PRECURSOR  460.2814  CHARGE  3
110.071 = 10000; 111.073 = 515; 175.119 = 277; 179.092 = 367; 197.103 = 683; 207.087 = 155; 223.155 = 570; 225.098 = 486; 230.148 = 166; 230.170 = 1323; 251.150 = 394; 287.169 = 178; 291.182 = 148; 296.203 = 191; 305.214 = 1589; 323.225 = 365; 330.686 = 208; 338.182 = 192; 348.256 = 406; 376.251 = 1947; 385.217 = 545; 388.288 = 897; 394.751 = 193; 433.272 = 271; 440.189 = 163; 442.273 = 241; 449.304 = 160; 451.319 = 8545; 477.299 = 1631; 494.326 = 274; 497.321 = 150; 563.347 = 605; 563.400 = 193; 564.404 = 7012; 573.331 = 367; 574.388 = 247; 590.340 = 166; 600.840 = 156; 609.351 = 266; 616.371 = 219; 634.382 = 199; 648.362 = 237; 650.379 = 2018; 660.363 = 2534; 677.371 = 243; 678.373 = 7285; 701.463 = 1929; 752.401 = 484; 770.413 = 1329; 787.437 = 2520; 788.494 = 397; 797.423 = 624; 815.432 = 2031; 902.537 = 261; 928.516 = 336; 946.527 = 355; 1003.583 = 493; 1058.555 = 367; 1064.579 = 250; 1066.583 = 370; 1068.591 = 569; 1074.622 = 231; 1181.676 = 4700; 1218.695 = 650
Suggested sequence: [TMTpro]-ATNSHLK[TMTpro], 0.99
Explained intensity: 77%
Bond coverage: 6 of 6
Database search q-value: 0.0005
Taxon: Mus musculus
Neutral mass: 1377.822 Da
Residues whose order the peaks leave open: none
Marked peaks:
H immonium: 110.071
H immonium 13C: 111.073
internal SH-CO: 197.103
internal SH-H2O: 207.087
internal HL-CO: 223.155
internal SH: 225.098
internal HL: 251.150
tag ion: 305.214
internal SHL: 338.182
a1: 348.256
b1: 376.251
y4^2+: 394.751
internal TNSH: 440.189
a2: 449.304
y1: 451.319
b2: 477.299
a3: 563.347
y2: 564.404
b3-H2O: 573.331
a4: 650.379
b4-H2O: 660.363
b4: 678.373
y3: 701.463
a5: 787.437
y4: 788.494
b5-H2O: 797.423
b5: 815.432
y5: 902.537
b6: 928.516
y6: 1003.583

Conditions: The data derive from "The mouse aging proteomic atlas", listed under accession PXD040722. Sample origin: Mus musculus. The sample: strain: C57BL/6J; genotype: wild type; mixed in run: ages 6, 15, 24 and 30 months. Proteolytic enzyme: trypsin. Measurements were performed with Orbitrap Fusion Lumos as the instrument.